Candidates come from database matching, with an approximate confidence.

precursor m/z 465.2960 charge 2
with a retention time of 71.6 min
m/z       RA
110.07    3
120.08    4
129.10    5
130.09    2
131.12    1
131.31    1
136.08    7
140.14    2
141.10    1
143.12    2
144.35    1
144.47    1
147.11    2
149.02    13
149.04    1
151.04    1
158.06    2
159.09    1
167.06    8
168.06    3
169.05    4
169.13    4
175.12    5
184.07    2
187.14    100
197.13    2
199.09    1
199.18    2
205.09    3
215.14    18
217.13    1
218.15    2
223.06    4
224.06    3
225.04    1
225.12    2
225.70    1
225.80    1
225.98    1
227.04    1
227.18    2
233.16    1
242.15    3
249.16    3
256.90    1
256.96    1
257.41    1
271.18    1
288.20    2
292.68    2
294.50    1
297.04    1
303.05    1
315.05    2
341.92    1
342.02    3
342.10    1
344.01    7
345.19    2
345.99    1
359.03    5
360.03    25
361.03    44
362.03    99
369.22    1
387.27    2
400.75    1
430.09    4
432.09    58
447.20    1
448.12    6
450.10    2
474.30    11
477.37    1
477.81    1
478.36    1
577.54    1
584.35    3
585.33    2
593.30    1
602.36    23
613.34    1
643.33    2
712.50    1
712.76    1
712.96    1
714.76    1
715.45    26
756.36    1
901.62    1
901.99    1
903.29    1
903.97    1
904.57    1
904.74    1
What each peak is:
175.12 y(1)
288.20 y(2)
387.27 y(3)
474.30 y(4)
602.36 y(5)
715.45 y(6)
215.14 b(2)
271.18 y(2)-NH3
584.35 y(5)-H2O
585.33 y(5)-NH3
292.68 y(5)-H2O 2+
197.13 b(2)-H2O
187.14 a(2)
Likeliest peptide: TLIQSVLR
Confidence in the match: 90%
Close rivals: none
Mods: none
Mass error: +7.4 ppm
Cleavages seen: 6 of 7
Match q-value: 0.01
From protein: Transcription initiation factor TFIID subunit 2 (A0A0F7SEJ3)
Residues the ladder does not order: T1-L2

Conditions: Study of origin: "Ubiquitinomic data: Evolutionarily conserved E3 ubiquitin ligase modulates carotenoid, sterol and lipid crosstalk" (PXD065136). Biological source: Phaffia rhodozyma. Sample conditions: strain: CBS 6938; material: cells; time: 12 h culture; extract: K-ε-GG ubiquitin remnant peptide enrichment. Proteins were proteolysed with trypsin. Mass spectrometer Q Exactive HF-X, fragmentation HCD.